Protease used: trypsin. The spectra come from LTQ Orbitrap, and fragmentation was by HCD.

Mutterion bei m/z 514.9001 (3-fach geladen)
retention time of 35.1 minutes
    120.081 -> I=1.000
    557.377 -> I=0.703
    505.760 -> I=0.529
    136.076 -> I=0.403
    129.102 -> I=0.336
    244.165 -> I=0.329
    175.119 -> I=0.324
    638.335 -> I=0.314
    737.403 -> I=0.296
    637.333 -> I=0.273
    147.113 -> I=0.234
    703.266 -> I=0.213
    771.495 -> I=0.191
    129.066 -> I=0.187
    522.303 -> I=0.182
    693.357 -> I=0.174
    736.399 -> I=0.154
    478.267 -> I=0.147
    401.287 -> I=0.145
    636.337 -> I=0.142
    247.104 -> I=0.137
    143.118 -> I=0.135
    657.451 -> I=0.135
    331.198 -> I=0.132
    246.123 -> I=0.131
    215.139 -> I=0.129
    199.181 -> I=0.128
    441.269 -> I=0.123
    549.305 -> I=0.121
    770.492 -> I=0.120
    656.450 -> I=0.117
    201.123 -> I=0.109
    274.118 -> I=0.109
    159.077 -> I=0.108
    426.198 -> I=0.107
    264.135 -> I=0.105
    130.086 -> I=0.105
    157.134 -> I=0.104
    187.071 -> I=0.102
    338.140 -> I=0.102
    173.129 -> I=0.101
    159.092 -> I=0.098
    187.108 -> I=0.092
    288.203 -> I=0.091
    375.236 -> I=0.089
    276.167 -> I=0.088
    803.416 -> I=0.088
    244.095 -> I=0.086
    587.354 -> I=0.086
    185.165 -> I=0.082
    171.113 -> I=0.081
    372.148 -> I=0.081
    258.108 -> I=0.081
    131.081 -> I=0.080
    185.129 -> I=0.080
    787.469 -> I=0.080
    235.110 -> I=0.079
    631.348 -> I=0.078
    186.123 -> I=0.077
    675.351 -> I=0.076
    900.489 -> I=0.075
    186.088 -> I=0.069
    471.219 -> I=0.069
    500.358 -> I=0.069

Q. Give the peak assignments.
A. 147.11: y1 +K | 244.17: y2 +P | 331.20: y3 +S | 478.27: y4 +F | 549.31: y5 +A | 636.34: y6 +S | 693.36: y7 +G | 703.27: b6 | 129.10: y1-H2O | 130.09: y1-NH3 | 675.35: y7-H2O | 120.08: immonium F | 136.08: immonium Y

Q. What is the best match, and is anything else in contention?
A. AEHYSDFGSAFSPK
Reliability: 99%
Alternatives: none close

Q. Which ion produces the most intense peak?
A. At m/z 120.081 the ion is immonium F, which denotes the immonium ion of phenylalanine.

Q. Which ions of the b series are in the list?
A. b6.

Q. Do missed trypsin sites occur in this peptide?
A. None present.